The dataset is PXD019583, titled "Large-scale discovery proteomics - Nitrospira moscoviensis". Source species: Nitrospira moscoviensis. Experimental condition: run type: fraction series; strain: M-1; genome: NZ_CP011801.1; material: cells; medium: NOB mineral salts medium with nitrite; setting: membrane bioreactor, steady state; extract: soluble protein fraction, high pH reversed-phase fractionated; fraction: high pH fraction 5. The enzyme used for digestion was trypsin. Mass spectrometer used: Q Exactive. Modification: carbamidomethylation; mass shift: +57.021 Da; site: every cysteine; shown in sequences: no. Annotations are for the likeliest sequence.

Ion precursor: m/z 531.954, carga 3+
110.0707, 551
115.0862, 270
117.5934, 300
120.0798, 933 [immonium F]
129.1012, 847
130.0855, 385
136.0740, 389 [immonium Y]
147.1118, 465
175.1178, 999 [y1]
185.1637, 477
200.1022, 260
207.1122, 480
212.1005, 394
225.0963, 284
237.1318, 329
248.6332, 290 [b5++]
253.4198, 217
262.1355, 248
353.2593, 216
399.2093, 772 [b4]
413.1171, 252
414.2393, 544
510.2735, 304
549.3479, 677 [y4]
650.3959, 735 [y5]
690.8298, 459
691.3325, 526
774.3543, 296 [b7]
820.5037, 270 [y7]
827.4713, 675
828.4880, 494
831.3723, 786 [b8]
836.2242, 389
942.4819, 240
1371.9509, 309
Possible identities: {"RGQGPYDGLTFVKR": 0.99}
Formula: C71H112N22O20; Monoisotopic mass: 1592.8423 Da; Share of listed intensity explained: 38%; Bonds covered: 7 of 13; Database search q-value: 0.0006; Protein's organism: Nitrospira moscoviensis; Observed mass: 1592.840 Da